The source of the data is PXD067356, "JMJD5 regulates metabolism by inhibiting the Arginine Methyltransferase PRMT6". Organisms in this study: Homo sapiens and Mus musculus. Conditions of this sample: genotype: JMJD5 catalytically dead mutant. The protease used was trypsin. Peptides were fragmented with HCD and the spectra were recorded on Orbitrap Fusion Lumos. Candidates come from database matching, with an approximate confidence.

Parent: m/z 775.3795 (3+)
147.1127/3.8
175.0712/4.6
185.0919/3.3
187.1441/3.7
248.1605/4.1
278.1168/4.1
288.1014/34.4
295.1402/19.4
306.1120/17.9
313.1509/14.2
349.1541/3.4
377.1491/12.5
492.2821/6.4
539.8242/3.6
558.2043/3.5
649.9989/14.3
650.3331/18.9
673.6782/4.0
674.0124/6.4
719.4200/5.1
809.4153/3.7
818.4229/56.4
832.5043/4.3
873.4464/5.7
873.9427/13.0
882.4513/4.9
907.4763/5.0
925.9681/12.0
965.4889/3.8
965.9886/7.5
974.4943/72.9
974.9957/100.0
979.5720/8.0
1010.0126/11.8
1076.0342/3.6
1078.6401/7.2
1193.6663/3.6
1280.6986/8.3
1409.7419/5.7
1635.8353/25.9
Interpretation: SSMAPSQPEESDVFLRAPFTK, probability 99%
Precursor error: +0.5 ppm; Explained intensity: 92%; Cleavages seen: 16 of 20; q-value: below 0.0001; Species: Homo sapiens; Measured neutral mass: 2323.117 Da; Order not shown by the fragments: P8-E9, R16-A17, P18-F19
Assignments:
- 147.1127: y1
- 175.0712: b2
- 185.0919: internal PS
- 248.1605: y2
- 278.1168: a3
- 288.1014: b3-H2O
- 295.1402: internal PSQ-H2O
- 306.1120: b3
- 313.1509: internal PSQ
- 349.1541: a4
- 377.1491: b4
- 492.2821: y4
- 539.8242: y9++
- 558.2043: internal PEESD
- 673.6782: y18+++
- 674.0124: y18+++ M+1
- 719.4200: y6
- 809.4153: y14-H2O++
- 818.4229: y14++
- 832.5043: y7
- 873.4464: y15-H2O++
- 873.9427: y15-NH3++
- 882.4513: y15++
- 925.9681: y16++
- 965.4889: y17-H2O++
- 965.9886: y17-NH3++
- 974.4943: y17++
- 974.9957: y17++ M+1
- 979.5720: y8
- 1010.0126: y18++
- 1078.6401: y9
- 1193.6663: y10
- 1280.6986: y11
- 1409.7419: y12
- 1635.8353: y14